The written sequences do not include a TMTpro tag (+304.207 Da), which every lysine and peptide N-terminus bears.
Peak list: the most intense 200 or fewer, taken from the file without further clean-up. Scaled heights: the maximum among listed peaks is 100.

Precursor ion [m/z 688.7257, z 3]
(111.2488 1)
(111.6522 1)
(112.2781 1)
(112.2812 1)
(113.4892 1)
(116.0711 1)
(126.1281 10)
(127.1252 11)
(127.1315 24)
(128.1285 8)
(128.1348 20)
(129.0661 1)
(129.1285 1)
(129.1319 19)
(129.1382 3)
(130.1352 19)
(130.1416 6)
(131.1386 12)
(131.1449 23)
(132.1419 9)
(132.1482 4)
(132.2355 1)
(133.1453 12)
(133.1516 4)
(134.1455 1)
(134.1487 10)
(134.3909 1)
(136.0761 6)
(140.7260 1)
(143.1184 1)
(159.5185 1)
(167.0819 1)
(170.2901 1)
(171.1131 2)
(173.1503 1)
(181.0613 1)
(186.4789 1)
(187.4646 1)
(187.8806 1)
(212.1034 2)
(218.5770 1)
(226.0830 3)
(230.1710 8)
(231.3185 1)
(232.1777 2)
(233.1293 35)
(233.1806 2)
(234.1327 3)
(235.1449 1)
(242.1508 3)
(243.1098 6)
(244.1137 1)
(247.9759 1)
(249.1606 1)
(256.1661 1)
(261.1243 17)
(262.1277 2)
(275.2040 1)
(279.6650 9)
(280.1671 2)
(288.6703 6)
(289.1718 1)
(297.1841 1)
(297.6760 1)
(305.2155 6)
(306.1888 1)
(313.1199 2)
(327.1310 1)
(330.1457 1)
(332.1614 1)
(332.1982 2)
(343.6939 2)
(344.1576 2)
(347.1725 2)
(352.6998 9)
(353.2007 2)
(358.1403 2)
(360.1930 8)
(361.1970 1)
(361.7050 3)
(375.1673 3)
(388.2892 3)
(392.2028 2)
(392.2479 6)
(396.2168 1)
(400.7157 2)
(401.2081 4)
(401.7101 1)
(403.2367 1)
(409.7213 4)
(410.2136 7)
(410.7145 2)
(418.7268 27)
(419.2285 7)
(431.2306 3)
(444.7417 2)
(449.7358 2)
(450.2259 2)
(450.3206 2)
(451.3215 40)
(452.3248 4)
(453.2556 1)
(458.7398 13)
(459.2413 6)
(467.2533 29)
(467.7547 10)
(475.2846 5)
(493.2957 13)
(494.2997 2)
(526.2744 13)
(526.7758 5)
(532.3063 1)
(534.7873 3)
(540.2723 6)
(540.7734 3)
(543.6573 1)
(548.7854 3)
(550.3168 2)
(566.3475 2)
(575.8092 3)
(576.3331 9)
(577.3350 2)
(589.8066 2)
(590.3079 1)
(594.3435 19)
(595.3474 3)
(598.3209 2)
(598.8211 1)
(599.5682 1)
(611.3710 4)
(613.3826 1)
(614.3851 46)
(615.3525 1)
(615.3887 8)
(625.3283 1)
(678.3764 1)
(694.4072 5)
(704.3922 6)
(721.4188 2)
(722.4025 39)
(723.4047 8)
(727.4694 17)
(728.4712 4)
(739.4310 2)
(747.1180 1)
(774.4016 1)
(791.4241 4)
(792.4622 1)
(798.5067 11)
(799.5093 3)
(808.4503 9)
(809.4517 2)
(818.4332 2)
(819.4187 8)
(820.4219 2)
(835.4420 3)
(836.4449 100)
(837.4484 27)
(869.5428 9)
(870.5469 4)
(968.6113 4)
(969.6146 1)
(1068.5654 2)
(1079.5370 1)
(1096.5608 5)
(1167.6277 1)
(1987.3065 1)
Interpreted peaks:
* 451.3215 = y1+ +K
* 614.3851 = y2+ +Y
* 727.4694 = y3+ +L
* 798.5067 = y4+ +A
* 869.5428 = y5+ +A
* 968.6113 = y6+ +V
* 566.3475 = y7++ +Y
* 392.2479 = b1+ +S
* 493.2957 = b2+ +T
* 594.3435 = b3+ +T
* 722.4025 = b4+ +Q
* 836.4449 = b5+ +N
* 1096.5608 = b7+ +PY
* 475.2846 = b2-H2O+
* 576.3331 = b3-H2O+
* 704.3922 = b4-H2O+
* 818.4332 = b5-H2O+
* 819.4187 = b5-NH3+
* 1079.5370 = b7-NH3+
* 694.4072 = a4+
* 808.4503 = a5+
* 1068.5654 = a7+
* 143.1184 = int. VA-CO
* 171.1131 = int. VA
* 212.1034 = int. NP
* 233.1293 = int. PY-CO
* 242.1508 = int. VAA
* 243.1098 = int. QN
* 256.1661 = int. AAL
* 261.1243 = int. PY
* 344.1576 = int. TQN
* 360.1930 = int. PYV
* 375.1673 = int. NPY
* 419.2285 = int. AALY
* 431.2306 = int. PYVA
* 615.3525 = int. PYVAAL
* 136.0761 = immonium Y
* 305.2155 = intact tag
* 126.1281 = reporter
* 127.1252 = reporter
* 127.1315 = reporter
* 128.1285 = reporter
* 128.1348 = reporter
* 129.1285 = reporter
* 129.1319 = reporter
* 129.1382 = reporter
* 130.1352 = reporter
* 130.1416 = reporter
* 131.1386 = reporter
* 131.1449 = reporter
* 132.1419 = reporter
* 132.1482 = reporter
* 133.1453 = reporter
* 133.1516 = reporter
* 134.1455 = reporter
* 134.1487 = reporter
* 234.1327 = int. PY-CO isotope
* 244.1137 = int. QN isotope
* 262.1277 = int. PY isotope
* 361.1970 = int. PYV isotope
* 452.3248 = y1+ isotope
* 494.2997 = b2+ isotope
* 577.3350 = b3-H2O+ isotope
* 595.3474 = b3+ isotope
* 615.3887 = y2+ isotope
* 723.4047 = b4+ isotope
* 728.4712 = y3+ isotope
* 799.5093 = y4+ isotope
* 809.4517 = a5+ isotope
* 820.4219 = b5-NH3+ isotope
* 837.4484 = b5+ isotope
* 870.5469 = y5+ isotope
* 969.6146 = y6+ isotope
Matches:
- STTQNPYVAALYK | very high, 99%
PTMs: only the fixed ones; Elemental formula: C82[13C]14H152N18[15N]4O27; Calculated mass: 2063.1548 Da; Matched intensity: 73%; Bonds covered: 12 of 12; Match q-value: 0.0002; Protein match: Phospholipid phosphatase 3 (Plpp3, Q99JY8); Location: 117-129; Organism: Mus musculus; Observed mass: 2063.155 Da; Order taken from the database: none

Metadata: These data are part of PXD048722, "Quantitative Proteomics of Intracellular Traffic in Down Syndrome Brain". The sample was prepared from Mus musculus. Experimental condition: strain: Ts65Dn x B6C3F1 offspring; material: cerebral cortex synaptic fraction; extract: Triton-insoluble synaptic fraction. Proteins were subjected to digestion with trypsin. Measured on Orbitrap Fusion.